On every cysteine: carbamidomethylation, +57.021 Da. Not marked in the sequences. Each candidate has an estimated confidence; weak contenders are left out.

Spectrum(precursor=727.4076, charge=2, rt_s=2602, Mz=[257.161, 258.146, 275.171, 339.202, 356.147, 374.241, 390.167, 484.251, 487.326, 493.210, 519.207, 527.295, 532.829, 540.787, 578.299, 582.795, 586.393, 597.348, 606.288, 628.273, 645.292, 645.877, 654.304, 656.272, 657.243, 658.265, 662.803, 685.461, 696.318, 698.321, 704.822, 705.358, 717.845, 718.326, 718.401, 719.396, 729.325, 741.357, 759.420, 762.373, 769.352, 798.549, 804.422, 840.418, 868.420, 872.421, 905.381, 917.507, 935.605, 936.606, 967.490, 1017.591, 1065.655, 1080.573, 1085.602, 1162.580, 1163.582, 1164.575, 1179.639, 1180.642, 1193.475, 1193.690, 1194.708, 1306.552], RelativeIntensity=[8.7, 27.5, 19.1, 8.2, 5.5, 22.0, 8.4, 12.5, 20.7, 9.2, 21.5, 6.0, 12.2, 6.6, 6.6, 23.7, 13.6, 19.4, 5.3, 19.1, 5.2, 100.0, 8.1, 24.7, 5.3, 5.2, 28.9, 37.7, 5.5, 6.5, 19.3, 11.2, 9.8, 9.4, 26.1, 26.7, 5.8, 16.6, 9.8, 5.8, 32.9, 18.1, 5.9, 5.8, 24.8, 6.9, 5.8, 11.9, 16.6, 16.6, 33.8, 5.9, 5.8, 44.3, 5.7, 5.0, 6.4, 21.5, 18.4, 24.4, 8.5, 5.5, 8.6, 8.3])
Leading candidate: YPEEHLVVIVQK [near certain]
PTMs: none; Formula: C68H108N16O19; Bond coverage: 10 of 11; Precursor neutral mass: 1452.801 Da; Order not fixed by the main ion series: Q11-K12
Annotation: 645.877 (y11 2+); 1080.573 (b9); 685.461 (y6); 967.490 (b8); 769.352 (b6); 258.146 (y2-NH3); 718.401 (parent-H2O 2+); 868.420 (b7); 656.272 (b5); 1180.642 (b10 isotope); 374.241 (y3); 519.207 (b4); 487.326 (y4); 597.348 (y10 2+); 275.171 (y2); 628.273 (a5); 1179.639 (b10); 798.549 (y7); 741.357 (a6); 935.605 (y8); 936.606 (y8 isotope); 586.393 (y5); 484.251 (b8 2+); 532.829 (y9 2+); 705.358 (internal-PEEHLV); 257.161 (y2-H2O); 390.167 (b3); 540.787 (b9 2+); 356.147 (internal-PEE); 1193.690 (y10); 606.288 (internal-PEEHL)

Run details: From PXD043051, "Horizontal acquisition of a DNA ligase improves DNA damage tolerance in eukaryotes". Species sampled: Adineta vaga. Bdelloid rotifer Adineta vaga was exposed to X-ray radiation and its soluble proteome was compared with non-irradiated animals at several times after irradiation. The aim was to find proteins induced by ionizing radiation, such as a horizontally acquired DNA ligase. The sample: material: whole animal soluble protein extract. Proteins were digested with trypsin. Instrument for these spectra: timsTOF Pro.